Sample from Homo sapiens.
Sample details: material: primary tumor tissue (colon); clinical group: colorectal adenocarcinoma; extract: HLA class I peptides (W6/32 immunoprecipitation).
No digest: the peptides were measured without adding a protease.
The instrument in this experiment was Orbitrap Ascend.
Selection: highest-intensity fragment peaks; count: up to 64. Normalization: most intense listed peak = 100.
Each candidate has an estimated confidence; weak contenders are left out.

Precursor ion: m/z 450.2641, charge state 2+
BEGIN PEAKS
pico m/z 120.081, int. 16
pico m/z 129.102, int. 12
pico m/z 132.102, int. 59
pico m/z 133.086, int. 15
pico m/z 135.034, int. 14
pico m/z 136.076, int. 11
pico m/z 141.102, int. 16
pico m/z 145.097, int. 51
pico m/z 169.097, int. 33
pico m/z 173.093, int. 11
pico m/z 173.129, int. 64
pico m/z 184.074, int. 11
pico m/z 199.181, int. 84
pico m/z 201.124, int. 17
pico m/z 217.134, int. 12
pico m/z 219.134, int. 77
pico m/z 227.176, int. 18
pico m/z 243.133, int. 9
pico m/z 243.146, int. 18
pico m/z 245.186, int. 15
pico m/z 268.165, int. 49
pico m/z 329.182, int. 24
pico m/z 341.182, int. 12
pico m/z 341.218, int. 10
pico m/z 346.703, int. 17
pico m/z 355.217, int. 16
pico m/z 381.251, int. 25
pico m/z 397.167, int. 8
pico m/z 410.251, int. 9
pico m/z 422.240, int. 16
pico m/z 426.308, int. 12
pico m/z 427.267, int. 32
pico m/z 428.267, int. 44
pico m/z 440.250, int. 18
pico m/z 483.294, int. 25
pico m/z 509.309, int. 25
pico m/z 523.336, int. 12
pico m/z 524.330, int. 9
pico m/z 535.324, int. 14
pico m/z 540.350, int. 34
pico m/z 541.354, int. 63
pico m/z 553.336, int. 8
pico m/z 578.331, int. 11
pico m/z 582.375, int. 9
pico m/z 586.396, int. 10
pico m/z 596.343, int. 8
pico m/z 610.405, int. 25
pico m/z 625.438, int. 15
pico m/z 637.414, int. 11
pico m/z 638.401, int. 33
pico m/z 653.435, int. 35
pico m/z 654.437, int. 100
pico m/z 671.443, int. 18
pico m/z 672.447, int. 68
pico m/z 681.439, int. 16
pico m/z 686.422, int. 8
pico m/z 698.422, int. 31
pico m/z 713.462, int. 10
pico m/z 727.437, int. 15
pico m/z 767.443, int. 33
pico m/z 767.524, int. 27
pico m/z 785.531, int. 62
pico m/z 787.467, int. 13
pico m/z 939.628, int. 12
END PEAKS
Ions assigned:
m/z 132.10: y1
m/z 219.13: y2
m/z 727.44: y7
m/z 173.09: b2
m/z 341.18: b4
m/z 440.25: b5
m/z 553.34: b6
m/z 201.12: y2-H2O
m/z 329.18: y3-H2O
m/z 422.24: b5-H2O
m/z 535.32: b6-H2O
m/z 145.10: a2
m/z 268.17: int. PAV
m/z 341.22: int. VLQ
m/z 381.25: int. PAVL
m/z 509.31: int. PAVLQ
m/z 596.34: int. PAVLQS
Possible sequences: {"TAPAVLQSL": "99%"}
Mods: none; Molecular formula: C40H70N10O13; Monoisotopic mass: 898.5124 Da; Precursor mass error: +1.4 ppm; Intensity explained: 27%; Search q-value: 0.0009; Protein: Solute carrier family 2, facilitated glucose transporter member 10 (SLC2A10, O95528); Location: 172-180; Taxon: Homo sapiens; Neutral mass: 898.514 Da